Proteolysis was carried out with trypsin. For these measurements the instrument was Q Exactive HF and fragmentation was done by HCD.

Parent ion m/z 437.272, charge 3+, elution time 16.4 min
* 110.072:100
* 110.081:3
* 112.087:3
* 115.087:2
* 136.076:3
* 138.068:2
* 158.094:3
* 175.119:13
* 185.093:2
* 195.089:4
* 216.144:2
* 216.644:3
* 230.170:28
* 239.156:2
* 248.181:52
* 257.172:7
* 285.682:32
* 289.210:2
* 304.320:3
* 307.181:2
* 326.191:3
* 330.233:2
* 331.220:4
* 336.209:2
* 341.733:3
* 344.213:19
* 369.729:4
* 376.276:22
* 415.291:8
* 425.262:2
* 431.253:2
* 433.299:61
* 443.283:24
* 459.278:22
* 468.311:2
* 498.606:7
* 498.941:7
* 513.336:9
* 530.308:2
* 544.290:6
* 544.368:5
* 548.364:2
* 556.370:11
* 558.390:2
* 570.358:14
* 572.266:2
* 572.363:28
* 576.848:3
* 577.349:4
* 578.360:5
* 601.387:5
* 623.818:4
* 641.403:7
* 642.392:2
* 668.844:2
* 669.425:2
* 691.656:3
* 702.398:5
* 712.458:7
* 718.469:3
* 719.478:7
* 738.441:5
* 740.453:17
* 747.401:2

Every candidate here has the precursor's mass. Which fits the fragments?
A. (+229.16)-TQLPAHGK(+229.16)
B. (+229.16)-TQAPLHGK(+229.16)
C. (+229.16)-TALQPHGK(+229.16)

Option A, (+229.16)-TQLPAHGK(+229.16).

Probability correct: 0.99
Fragment ions:
110.07	imm. H
433.30	y2
285.68	y3^2
572.36	b3
230.17	intact tag
376.28	y1
459.28	b2
740.45	b5
570.36	y3
415.29	y2-18
712.46	a5
641.40	y4
544.37	a3
738.44	y5
195.09	int HG
331.22	b1
369.73	y5^2